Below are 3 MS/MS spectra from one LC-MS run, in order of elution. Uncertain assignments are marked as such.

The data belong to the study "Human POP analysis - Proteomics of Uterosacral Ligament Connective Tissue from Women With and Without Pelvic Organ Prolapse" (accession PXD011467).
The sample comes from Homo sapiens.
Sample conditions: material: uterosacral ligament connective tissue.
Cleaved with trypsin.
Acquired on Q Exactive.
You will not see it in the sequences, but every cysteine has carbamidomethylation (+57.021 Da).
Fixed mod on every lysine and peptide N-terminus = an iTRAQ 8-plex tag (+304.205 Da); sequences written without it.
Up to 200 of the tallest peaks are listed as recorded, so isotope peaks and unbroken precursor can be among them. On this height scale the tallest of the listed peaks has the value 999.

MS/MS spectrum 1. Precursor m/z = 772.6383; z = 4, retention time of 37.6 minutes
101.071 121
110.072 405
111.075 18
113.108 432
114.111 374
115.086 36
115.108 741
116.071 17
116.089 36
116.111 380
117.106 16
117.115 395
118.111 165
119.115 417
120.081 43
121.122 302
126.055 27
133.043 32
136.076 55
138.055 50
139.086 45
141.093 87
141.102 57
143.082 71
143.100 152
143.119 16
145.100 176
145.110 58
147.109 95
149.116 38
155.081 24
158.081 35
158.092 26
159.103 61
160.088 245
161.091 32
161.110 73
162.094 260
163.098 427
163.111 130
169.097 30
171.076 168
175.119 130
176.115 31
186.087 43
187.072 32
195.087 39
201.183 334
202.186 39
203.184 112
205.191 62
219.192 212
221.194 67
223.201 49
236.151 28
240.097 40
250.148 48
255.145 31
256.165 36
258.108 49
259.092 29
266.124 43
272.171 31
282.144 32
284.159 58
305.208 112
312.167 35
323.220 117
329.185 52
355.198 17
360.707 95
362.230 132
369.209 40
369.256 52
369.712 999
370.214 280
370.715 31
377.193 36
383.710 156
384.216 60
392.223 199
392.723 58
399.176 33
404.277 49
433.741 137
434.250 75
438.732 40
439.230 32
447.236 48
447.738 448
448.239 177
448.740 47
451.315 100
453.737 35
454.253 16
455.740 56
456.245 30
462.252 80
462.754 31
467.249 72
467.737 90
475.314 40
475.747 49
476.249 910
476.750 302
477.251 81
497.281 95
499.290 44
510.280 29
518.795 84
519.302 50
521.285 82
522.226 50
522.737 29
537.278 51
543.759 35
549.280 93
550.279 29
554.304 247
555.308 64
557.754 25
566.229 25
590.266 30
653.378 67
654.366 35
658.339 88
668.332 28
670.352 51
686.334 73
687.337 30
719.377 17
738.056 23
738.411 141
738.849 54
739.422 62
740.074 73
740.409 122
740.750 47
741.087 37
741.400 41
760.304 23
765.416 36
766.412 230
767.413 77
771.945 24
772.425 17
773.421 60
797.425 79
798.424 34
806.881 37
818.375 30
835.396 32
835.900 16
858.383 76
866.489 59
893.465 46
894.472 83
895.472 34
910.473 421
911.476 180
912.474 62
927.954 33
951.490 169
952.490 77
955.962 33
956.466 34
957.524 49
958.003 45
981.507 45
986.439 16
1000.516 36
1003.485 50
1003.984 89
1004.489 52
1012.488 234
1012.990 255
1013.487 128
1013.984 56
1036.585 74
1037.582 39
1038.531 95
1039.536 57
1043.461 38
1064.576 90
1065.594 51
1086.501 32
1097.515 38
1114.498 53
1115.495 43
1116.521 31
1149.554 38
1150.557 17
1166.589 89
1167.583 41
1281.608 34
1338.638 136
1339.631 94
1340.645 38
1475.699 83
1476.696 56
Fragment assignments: nothing assigned
Peptide: no reliable match

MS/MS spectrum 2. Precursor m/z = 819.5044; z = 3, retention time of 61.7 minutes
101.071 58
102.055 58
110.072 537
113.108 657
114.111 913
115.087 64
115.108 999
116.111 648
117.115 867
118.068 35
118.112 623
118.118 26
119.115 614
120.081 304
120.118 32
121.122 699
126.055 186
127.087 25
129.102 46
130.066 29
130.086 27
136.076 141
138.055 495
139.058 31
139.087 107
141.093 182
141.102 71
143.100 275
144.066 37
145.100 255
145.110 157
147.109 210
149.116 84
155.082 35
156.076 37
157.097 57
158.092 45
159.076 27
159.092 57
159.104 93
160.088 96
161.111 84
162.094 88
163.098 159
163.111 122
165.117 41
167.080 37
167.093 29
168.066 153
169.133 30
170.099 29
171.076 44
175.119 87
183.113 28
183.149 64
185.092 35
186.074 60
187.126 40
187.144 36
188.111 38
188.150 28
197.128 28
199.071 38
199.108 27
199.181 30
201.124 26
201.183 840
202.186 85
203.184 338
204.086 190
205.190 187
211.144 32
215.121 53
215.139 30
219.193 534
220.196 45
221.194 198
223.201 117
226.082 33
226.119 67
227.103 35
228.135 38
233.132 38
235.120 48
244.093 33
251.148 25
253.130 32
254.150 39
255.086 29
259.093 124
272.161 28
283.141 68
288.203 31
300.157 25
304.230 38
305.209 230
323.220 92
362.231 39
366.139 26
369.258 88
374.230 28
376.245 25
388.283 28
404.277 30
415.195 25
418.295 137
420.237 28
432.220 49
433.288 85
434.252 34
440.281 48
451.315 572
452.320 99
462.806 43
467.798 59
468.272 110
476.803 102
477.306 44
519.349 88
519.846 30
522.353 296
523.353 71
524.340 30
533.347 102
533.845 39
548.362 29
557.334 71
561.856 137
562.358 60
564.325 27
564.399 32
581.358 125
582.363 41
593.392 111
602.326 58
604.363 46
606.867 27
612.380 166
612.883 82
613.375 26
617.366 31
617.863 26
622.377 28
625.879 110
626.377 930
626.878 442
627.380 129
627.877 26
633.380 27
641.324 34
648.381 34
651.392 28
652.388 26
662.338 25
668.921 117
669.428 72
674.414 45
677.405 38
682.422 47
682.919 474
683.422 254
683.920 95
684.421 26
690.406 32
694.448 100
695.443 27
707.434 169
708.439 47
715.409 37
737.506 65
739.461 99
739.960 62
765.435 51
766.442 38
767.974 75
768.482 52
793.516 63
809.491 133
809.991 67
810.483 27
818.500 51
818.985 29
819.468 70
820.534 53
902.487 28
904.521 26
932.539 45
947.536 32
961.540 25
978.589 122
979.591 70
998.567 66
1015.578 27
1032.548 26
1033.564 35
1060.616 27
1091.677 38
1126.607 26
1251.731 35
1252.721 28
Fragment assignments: y1 (451.315); y2 (522.353); y3 (593.392); y4 (707.434); y7 (978.589); y8 (1091.677); b1 (737.506); b1++ (369.258); b2++ (433.288); b3++ (476.803); b4++ (533.347); b5++ (561.856); b6 (1251.731); b6++ (626.377); b7++ (682.919); b8++ (739.461); b9++ (767.974); y4-NH3 (690.406); b3-H2O++ (467.798); b4-H2O++ (524.340); b6-H2O++ (617.366); b7-NH3++ (674.414); b10-H2O++ (809.491); int. IGT-H2O (254.150); int. IGT (272.161); int. LGE (300.157); immonium Q (101.071); immonium E (102.055); whole tag (305.209); tag reporter (113.108); tag reporter (114.111); tag reporter (115.108); tag reporter (116.111); tag reporter (117.115); tag reporter (118.112); tag reporter (118.118); tag reporter (119.115); tag reporter (120.118); tag reporter (121.122); y1 M+1 (452.320); b3++ M+1 (477.306); y2 M+1 (523.353); b4++ M+1 (533.845); b5++ M+1 (562.358); b6-H2O++ M+1 (617.863); b6++ M+1 (626.878); b6++ M+2 (627.380); b6++ M+3 (627.877); b7++ M+1 (683.422); b7++ M+2 (683.920); b7++ M+3 (684.421); y4 M+1 (708.439); b8++ M+1 (739.960); b9++ M+1 (768.482); b10-H2O++ M+1 (809.991); y7 M+1 (979.591)
Peptide: KQSLGELIGTLNAAK via the M+1 peak
Probability: 99%
Molecular formula: C88[13C]21H191N28[15N]3O31; Calculated monoisotopic mass: 2454.4938 Da; Share of listed intensity explained: 51%; Organism: Homo sapiens; Order taken from the database: T10-L11

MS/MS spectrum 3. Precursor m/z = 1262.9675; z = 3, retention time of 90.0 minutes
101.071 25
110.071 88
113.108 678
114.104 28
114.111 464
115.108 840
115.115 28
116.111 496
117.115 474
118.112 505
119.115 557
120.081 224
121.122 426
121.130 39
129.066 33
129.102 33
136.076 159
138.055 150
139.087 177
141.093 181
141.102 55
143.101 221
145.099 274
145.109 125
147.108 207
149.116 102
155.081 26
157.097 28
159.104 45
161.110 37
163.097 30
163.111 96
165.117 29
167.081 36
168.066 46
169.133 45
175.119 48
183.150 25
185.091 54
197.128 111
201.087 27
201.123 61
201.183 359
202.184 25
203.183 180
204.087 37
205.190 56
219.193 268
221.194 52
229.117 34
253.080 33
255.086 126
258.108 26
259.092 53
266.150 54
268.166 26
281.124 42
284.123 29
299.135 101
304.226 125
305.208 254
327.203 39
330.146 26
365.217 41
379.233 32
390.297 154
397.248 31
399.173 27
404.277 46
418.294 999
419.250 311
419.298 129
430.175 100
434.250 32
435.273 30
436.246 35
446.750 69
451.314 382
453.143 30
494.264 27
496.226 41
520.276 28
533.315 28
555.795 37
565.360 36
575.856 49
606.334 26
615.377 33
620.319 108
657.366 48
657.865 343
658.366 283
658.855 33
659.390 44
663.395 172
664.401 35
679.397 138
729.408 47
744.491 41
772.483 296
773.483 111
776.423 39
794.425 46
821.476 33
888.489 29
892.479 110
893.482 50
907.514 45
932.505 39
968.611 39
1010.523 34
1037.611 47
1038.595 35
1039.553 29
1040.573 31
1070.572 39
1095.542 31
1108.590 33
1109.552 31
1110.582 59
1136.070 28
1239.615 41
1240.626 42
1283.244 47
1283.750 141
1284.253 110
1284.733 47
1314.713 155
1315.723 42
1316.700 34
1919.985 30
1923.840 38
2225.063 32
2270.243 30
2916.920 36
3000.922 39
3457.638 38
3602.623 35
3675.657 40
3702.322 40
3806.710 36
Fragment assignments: y1 (451.314); y3 (663.395); y5 (821.476); y10 (1314.713); y10++ (657.865); y18++ (1095.542); b1 (419.250); b3 (615.377); b4 (729.408); b5 (892.479); b6 (1039.553); b7 (1110.582); b8 (1239.615); y6-H2O (932.505); int. PGI (268.166); int. PSN-H2O (281.124); int. PSN (299.135); int. PPGI (365.217); int. PSNM (430.175); immonium Q (101.071); immonium Y (136.076); tag reporter (113.108); tag reporter (114.104); tag reporter (114.111); tag reporter (115.108); tag reporter (115.115); tag reporter (116.111); tag reporter (117.115); tag reporter (118.112); tag reporter (119.115); tag reporter (121.122); y10++ M+1 (658.366); y3 M+1 (664.401); b5 M+1 (893.482); b8 M+1 (1240.626); y10 M+1 (1315.723)
Peptide: NPVNYFAEVEQIAFDPSNMPPGIEASPDK via the M+2 peak
Probability: 70%
Close rivals: NPVNYFAEVEQIAFDPSN(+0.98)MPPGIEASPDK via the M+1 peak (10%); other (20%)
Organism: Homo sapiens